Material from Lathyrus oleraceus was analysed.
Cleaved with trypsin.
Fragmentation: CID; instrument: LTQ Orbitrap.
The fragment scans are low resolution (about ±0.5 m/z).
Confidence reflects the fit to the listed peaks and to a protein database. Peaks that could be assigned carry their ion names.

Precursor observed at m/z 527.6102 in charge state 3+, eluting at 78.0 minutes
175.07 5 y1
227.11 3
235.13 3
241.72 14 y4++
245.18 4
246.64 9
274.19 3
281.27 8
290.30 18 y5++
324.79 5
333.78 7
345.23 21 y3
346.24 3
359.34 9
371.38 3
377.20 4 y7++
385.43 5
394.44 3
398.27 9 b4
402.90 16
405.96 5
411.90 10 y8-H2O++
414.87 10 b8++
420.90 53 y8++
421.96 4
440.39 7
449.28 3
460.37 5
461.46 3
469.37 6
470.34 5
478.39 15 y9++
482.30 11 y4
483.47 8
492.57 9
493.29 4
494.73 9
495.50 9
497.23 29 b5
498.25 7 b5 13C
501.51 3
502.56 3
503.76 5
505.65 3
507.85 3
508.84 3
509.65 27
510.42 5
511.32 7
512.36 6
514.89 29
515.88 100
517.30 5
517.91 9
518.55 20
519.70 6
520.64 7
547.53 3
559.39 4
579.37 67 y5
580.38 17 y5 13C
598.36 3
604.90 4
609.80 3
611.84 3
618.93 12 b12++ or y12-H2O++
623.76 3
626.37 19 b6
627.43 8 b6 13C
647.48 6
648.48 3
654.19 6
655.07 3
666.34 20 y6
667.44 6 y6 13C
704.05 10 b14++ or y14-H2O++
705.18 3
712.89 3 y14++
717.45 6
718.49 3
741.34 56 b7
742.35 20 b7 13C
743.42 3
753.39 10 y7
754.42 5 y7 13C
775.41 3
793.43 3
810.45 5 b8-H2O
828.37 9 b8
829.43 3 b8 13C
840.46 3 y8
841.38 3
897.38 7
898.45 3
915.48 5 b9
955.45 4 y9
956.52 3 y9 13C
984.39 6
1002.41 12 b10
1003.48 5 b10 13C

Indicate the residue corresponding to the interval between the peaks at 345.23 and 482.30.
Measured gap 137.07 versus residue mass 137.06: a match to histidine (H).

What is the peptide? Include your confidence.
RGLAVEDSSSPHGLR - 0.99

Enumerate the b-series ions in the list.
b4, b5, b6, b7, b8, b9 and b10.

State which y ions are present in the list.
y1, y3, y4, y5, y6, y7, y8, y9 and y14.